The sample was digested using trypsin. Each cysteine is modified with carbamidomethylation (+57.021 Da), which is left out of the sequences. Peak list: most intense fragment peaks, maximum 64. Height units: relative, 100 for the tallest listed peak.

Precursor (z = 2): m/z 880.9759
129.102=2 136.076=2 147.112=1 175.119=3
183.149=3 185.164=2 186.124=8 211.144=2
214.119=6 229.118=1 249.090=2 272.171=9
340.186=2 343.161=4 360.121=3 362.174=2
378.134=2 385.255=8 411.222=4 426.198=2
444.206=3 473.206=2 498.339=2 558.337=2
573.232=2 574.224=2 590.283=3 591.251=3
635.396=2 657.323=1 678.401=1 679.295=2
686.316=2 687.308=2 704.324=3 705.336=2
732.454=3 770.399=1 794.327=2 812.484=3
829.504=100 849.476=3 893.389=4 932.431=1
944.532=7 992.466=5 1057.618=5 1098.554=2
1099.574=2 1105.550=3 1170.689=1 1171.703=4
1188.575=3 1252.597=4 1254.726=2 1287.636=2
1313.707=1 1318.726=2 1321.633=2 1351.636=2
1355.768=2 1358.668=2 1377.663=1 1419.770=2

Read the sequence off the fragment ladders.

In neutral form, the 2+ precursor at m/z 880.9759 has a mass of 1759.937 Da.

y ladder (C-terminus first), start = water + proton (19.018):
y1 175.119: +156.101 = R
y2 272.171: +97.052 = P
y3 385.255: +113.084 = L/I
y4 498.339: +113.084 = L/I
y5 635.396: +137.057 = H
y6 732.454: +97.058 = P
y7 829.504: +97.050 = P
y8 944.532: +115.028 = D
y9 1057.618: +113.086 = L/I
y10 1170.689: +113.071 = L/I
MH+ minus the last y ion: 590.26 = an unread stretch

b series (read from the N-terminus; start 1.007, a proton):
b2 214.119: +213.112 = a gap, perhaps G + R, or N + V
b3 343.161: +129.042 = E
b4 444.206: +101.045 = T
b5 591.251: +147.045 = M(+15.99)
b6 704.324: +113.073 = L/I
b8 932.431: +228.107 = a gap, perhaps D + L/I, or E + V, or M + P

Partial sequence: <gap 213.112>ETM[Oxidation]LLDPPHLLPR. L = Leu or Ile.

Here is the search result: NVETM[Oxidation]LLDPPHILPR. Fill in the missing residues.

NV weighs 213.111, for the gap of 213.112.
Peptide mass: 1759.929 Da (calculated).

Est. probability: 0.99
Assignments:
y1	175.119
internal-LP-CO	183.149
a2	186.124
internal-LP	211.144
b2	214.119
internal-VE	229.118
internal-TM[Oxidation]	249.090
y2	272.171
b3	343.161
internal-ETM[Oxidation]-H2O	360.121
internal-TM[Oxidation]L	362.174
internal-ETM[Oxidation]	378.134
y3	385.255
b4-H2O	426.198
b4	444.206
y4	498.339
internal-PPHIL	558.337
b5-H2O	573.232
b5-NH3	574.224
b5	591.251
y5	635.396
b6-H2O	686.316
b6-NH3	687.308
b6	704.324
y6	732.454
y7-NH3	812.484
y7	829.504
b8	932.431
y8	944.532
y9	1057.618
y10	1170.689
b12-H2O	1358.668